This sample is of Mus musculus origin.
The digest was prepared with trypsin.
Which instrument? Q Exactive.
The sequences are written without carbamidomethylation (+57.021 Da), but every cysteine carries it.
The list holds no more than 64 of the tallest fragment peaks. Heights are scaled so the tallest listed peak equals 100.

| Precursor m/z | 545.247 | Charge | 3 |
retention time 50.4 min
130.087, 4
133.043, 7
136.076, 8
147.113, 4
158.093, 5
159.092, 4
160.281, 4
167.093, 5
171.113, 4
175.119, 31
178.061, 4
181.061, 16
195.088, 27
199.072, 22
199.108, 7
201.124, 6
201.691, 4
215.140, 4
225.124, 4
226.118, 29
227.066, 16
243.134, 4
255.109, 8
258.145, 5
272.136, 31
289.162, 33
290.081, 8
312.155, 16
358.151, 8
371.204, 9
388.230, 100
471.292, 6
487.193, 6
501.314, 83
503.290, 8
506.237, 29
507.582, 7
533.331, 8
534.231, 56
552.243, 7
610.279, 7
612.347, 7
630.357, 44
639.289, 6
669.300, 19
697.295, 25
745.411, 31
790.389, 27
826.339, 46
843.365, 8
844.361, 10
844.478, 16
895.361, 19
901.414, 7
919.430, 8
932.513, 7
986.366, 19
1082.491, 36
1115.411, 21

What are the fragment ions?
175.119 [y1]; 289.162 [y2]; 388.230 [y3]; 501.314 [y4]; 630.357 [y5]; 790.389 [y6]; 919.430 [y7]; 1082.491 [y8]; 610.279 [y9^2]; 552.243 [b5]; 158.093 [y1-17]; 272.136 [y2-17]; 371.204 [y3-17]; 612.347 [y5-18]; 901.414 [y7-18]; 227.066 [b2-18]; 534.231 [b5-18]; 697.295 [b6-18]; 826.339 [b7-18]; 986.366 [b8-18]; 1115.411 [b9-18]; 167.093 [internal GH-28]; 171.113 [internal LG]; 195.088 [internal GH]; 215.140 [internal EL-28]; 225.124 [internal EL-18]; 243.134 [internal EL]; 290.081 [internal EC]; 358.151 [internal GHY]; 487.193 [internal GHYE]; 133.043 [immonium C(cam)]; 136.076 [immonium Y]

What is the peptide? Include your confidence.
EDLGHYECELVNR
Chance of being right: 0.99
Could also be: none close

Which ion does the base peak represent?
The peak at m/z 388.230 belongs to y3, i.e. the last 3 residues (VNR), charge 1+.

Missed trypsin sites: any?
There are none.